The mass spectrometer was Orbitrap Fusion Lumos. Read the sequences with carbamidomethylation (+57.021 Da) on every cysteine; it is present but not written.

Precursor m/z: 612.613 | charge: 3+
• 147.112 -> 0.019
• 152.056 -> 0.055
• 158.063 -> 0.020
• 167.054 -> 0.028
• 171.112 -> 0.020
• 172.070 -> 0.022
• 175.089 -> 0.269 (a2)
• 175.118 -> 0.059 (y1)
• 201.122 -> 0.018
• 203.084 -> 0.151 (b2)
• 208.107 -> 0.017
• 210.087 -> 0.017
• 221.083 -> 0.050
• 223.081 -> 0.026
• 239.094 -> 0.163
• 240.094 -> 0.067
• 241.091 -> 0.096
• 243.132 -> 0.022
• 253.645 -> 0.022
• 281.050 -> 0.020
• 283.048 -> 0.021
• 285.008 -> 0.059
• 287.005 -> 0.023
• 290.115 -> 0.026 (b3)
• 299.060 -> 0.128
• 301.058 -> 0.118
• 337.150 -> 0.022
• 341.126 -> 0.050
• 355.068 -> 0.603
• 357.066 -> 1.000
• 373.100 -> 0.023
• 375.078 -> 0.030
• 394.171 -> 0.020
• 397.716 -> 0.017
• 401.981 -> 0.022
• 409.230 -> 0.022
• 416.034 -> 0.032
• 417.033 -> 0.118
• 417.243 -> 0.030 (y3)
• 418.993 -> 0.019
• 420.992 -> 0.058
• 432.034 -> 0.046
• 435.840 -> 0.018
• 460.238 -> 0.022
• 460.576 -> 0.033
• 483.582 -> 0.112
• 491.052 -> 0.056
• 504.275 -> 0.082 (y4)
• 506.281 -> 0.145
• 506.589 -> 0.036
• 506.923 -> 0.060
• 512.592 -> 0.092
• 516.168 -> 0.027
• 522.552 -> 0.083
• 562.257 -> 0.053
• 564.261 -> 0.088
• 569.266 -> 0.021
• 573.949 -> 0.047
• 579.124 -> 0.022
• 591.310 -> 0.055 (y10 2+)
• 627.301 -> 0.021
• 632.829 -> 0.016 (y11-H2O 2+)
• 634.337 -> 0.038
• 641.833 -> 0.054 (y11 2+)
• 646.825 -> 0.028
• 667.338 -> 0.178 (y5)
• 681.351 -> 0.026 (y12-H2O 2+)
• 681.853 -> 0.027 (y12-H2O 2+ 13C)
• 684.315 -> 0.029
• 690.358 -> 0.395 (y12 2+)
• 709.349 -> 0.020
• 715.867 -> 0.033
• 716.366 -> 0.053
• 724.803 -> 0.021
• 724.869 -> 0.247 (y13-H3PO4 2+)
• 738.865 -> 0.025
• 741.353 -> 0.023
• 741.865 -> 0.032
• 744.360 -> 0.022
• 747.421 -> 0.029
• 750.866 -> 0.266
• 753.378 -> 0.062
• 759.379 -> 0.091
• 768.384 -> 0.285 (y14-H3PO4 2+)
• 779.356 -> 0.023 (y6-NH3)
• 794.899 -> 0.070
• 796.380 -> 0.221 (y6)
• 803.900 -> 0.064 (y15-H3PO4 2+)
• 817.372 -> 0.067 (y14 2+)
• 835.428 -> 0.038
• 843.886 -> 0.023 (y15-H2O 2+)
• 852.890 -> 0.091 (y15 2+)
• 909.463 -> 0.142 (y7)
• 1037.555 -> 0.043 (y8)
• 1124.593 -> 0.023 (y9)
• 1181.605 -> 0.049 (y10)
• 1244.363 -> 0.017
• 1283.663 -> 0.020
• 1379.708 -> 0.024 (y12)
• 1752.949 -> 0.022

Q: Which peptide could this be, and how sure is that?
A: MASS[Phospho]PTGSKLEYSLER, very high, 99%

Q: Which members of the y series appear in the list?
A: y1, y3, y4, y5, y6, y7, y8, y9, y10, y11, y12, y14 and y15.

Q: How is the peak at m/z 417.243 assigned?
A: That's y3 at m/z 417.243, in other words the last 3 residues (LER), charge 1+.